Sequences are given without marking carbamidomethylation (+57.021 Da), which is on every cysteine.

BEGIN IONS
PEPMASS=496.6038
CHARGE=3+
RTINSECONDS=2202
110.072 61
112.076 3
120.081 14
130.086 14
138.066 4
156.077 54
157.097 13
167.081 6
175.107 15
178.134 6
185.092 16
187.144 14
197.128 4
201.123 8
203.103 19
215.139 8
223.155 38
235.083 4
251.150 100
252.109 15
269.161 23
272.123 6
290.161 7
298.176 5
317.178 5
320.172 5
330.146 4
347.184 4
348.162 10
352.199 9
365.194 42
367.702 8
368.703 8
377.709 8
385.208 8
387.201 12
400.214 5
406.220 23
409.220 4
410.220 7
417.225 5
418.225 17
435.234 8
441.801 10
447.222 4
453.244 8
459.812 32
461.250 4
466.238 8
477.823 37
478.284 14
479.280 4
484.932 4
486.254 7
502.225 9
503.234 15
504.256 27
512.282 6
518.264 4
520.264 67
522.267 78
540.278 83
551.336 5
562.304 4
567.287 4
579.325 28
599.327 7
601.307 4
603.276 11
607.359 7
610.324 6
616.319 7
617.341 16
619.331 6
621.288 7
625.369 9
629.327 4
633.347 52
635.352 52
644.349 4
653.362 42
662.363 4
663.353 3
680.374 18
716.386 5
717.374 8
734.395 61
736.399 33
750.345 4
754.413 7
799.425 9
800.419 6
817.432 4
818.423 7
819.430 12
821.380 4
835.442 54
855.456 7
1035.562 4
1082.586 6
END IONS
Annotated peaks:
110.072 → imm(H)
138.066 → y1-H2O
156.077 → y1
175.107 → internal-TT-CO
185.092 → internal-TT-H2O
187.144 → internal-LT-CO
197.128 → internal-LT-H2O
201.123 → internal-SI
203.103 → internal-TT
215.139 → internal-LT
223.155 → a2
251.150 → b2
252.109 → internal-NH
269.161 → y2
317.178 → y5++
352.199 → b3
365.194 → internal-LNH
367.702 → y6++
368.703 → b7-H2O++
377.709 → b7++
406.220 → y3
409.220 → y7-H2O++
418.225 → y7++
435.234 → b4-H2O
453.244 → b4
466.238 → internal-TLNH
503.234 → y4-NH3
512.282 → a5
520.264 → y4
522.267 → b5-H2O
540.278 → b5
610.324 → b11++
616.319 → y5-NH3
619.331 → y11++
625.369 → a6
633.347 → y5
635.352 → b6-H2O
653.362 → b6
716.386 → y6-H2O
717.374 → y6-NH3
734.395 → y6
736.399 → b7-H2O
754.413 → b7
817.432 → y7-H2O
818.423 → y7-NH3
835.442 → y7
855.456 → b8
1035.562 → y9
1082.586 → b10
Peptide matches:
  HLTTSITTLNHLH (99%)
Mods: none | Share of listed intensity explained: 72% | Cleavages seen: 11 of 12 | Species: Homo sapiens | Precursor neutral mass: 1486.790 Da

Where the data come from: In terms of species, the sample is from Homo sapiens. The data were collected using HCD fragmentation.